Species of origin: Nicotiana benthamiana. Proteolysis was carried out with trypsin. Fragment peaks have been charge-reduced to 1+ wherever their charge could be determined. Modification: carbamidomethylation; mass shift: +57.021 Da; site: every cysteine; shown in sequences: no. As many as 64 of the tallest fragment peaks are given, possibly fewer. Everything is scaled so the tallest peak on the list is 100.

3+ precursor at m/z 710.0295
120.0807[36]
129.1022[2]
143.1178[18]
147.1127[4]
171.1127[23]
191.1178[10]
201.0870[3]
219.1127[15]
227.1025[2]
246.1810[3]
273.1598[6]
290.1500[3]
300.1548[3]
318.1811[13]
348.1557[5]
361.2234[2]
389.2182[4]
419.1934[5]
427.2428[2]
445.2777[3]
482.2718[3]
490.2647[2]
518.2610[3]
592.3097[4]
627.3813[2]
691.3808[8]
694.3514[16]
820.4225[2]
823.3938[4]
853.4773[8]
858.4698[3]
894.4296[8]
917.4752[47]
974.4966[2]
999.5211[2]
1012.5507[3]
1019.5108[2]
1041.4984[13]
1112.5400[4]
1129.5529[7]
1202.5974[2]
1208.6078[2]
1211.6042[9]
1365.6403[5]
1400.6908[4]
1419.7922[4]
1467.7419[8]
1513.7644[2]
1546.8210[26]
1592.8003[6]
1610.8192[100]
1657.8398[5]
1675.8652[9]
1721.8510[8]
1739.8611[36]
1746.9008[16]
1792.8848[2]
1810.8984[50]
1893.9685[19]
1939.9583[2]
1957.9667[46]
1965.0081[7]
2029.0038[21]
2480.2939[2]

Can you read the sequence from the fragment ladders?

Taking the precursor at m/z 710.0295 with its charge of 3+, we get a neutral mass of 2127.067 Da.

y series read C-terminus first; origin at water plus a proton (19.018):
y1 147.1127: +128.0949 = K
y2 246.1810: +99.0683 = V
y4 445.2777: +199.0967 = a mass that would fit A + Q
y5 592.3097: +147.0320 = M(+15.99)
y6 691.3808: +99.0711 = V
y7 820.4225: +129.0417 = E
y8 917.4752: +97.0527 = P
y10 1129.5529: +212.0777 = a mass that would fit D + P
y12 1400.6908: +271.1379 = a mass that would fit D + R
y13 1513.7644: +113.0736 = L/I
y14 1610.8192: +97.0548 = P
y15 1739.8611: +129.0419 = E
y16 1810.8984: +71.0373 = A
y17 1957.9667: +147.0683 = F
y18 2029.0038: +71.0371 = A
Interval from the last y ion to the full peptide (MH+): 99.07 = V

b series, reading in from the N-terminus, initial value a proton (1.007):
b2 171.1127: +170.1054 = a mass that would fit A + V, or G + L/I
b3 318.1811: +147.0684 = F
b4 389.2182: +71.0371 = A
b5 518.2610: +129.0428 = E
b? 999.5211: +481.2601 = an unassigned stretch
b? 1211.6042: +212.0831 = a mass that would fit D + P

Partial sequence: VAFAEPL(271.1379 Da)(212.0831 Da)PEVM(+15.99)(199.0967 Da)VK. Any L could be I.

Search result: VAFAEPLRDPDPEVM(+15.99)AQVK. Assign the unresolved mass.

- RD: calculated 271.128, observed 271.1379
- PD: calculated 212.080, observed 212.0831
- AQ: calculated 199.096, observed 199.0967
Total: 2127.067 Da calculated, 2127.067 Da from the precursor.

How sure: almost certain
Fragment matches: 147.1127 y1; 246.1810 y2; 445.2777 y4; 592.3097 y5; 691.3808 y6; 820.4225 y7; 917.4752 y8; 1129.5529 y10; 1400.6908 y12; 1513.7644 y13; 1610.8192 y14; 1739.8611 y15; 1810.8984 y16; 1957.9667 y17; 2029.0038 y18; 171.1127 b2; 318.1811 b3; 389.2182 b4; 518.2610 b5; 999.5211 b9; 1211.6042 b11; 129.1022 y1-H2O; 627.3813 y6-CH4SO; 853.4773 y8-CH4SO; 1546.8210 y14-CH4SO; 1592.8003 y14-H2O; 1675.8652 y15-CH4SO; 1721.8510 y15-H2O; 1746.9008 y16-CH4SO; 1792.8848 y16-H2O; 1893.9685 y17-CH4SO; 1939.9583 y17-H2O; 1965.0081 y18-CH4SO; 143.1178 a2; 361.2234 a4; 490.2647 a5; 191.1178 AF-CO internal; 201.0870 AE internal; 219.1127 AF internal; 227.1025 EP internal; 290.1500 AFA internal; 348.1557 FAE internal; 419.1934 AFAE internal; 482.2718 PLRD internal; 694.3514 PLRDPD internal; 120.0807 Imm-F